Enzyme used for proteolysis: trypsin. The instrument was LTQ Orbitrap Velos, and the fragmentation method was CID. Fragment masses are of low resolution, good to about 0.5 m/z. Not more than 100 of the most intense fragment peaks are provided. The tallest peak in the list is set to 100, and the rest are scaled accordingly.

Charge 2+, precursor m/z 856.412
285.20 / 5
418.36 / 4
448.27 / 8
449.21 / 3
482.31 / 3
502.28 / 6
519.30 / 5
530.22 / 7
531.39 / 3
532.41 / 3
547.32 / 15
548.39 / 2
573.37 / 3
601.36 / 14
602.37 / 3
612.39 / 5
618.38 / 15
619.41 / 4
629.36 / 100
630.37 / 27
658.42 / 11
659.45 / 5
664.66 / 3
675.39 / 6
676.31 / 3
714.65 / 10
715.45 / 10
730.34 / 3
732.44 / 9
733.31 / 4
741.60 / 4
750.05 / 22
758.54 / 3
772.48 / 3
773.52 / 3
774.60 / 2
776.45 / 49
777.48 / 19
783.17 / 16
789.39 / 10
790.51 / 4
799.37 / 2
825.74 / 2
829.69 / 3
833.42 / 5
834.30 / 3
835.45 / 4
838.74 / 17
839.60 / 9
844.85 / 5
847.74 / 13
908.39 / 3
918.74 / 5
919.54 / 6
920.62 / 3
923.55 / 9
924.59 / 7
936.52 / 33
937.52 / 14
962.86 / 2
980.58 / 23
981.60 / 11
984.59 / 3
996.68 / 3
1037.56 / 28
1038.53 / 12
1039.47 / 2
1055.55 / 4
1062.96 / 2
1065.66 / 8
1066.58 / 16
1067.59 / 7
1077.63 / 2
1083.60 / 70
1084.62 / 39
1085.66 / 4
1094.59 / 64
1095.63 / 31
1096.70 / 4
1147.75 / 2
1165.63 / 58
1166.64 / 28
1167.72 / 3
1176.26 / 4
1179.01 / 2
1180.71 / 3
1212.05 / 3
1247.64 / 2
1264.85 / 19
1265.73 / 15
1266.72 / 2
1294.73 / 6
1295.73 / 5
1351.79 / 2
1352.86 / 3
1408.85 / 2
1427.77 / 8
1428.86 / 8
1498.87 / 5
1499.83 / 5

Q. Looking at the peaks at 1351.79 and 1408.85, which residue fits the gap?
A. The gap is 57.06, which matches glycine (G), residue mass 57.02.

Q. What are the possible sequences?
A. NVAYVAGGGFFPNGGRE, probability 0.99

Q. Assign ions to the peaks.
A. {"b_3": 285.20, "y_4": 418.36, "b_4": 448.27, "b_4+i": 449.21, "y_5": 532.41, "b_5": 547.32, "b_5+i": 548.39, "b_6-17": 601.36, "b_6-17+i": 602.37, "y_6-17": 612.39, "b_6": 618.38, "b_6+i": 619.41, "y_6": 629.36, "y_6+i": 630.37, "b_7-17": 658.42, "b_7-17+i": 659.45, "b_7": 675.39, "b_7+i": 676.31, "y_14^2": 714.65, "b_8": 732.44, "b_8+i": 733.31, "y_15^2": 750.05, "b_9-17": 772.48, "y_7": 776.45, "y_7+i": 777.48, "b_16^2": 783.17, "b_9": 789.39, "b_9+i": 790.51, "precursor-18^2": 847.74, "b_10-17": 919.54, "b_10-17+i": 920.62, "y_8": 923.55, "y_8+i": 924.59, "b_10": 936.52, "b_10+i": 937.52, "y_9": 980.58, "y_9+i": 981.60, "y_10": 1037.56, "y_10+i": 1038.53, "b_11-18": 1065.66, "b_11-17": 1066.58, "b_11-17+i": 1067.59, "y_11-17": 1077.63, "b_11": 1083.60, "b_11+i": 1084.62, "y_11": 1094.59, "y_11+i": 1095.63, "y_12": 1165.63, "y_12+i": 1166.64, "b_12": 1180.71, "y_13-17": 1247.64, "y_13": 1264.85, "y_13+i": 1265.73, "b_13": 1294.73, "b_13+i": 1295.73, "b_14": 1351.79, "b_14+i": 1352.86, "b_15": 1408.85, "y_14": 1427.77, "y_14+i": 1428.86, "y_15": 1498.87, "y_15+i": 1499.83}

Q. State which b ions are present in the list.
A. b3, b4, b5, b6, b7, b8, b9, b10, b11, b12, b13, b14, b15 and b16.